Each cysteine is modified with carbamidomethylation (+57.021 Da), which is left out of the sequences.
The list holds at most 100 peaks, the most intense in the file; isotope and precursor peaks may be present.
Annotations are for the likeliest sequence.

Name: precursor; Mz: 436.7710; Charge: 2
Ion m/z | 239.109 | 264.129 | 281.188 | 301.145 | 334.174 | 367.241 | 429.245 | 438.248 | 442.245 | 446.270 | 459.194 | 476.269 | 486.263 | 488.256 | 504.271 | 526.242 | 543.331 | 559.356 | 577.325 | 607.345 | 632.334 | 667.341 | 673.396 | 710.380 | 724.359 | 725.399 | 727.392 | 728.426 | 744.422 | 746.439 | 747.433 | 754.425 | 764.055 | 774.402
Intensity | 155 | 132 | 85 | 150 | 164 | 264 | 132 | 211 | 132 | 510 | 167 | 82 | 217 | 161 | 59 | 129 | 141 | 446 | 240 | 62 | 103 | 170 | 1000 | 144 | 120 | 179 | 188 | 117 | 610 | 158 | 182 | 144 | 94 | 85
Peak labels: 446.270 is y4, 559.356 is y5 +L, 673.396 is y6 +N, 744.422 is y7 +A, 429.245 is y4-NH3
Candidates:
#1 KANLGLTR, probability 98%
Modified residues: none
Calculated monoisotopic mass: 871.5240 Da
Precursor mass error: +4.0 ppm
Explained intensity: 39%
Observed mass: 871.527 Da
Residues the ladder does not order: G5-R8

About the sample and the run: Biological source: Flavobacterium johnsoniae. The sample: medium: CYE medium. Digestion protease: trypsin. Instrument = timsTOF Pro.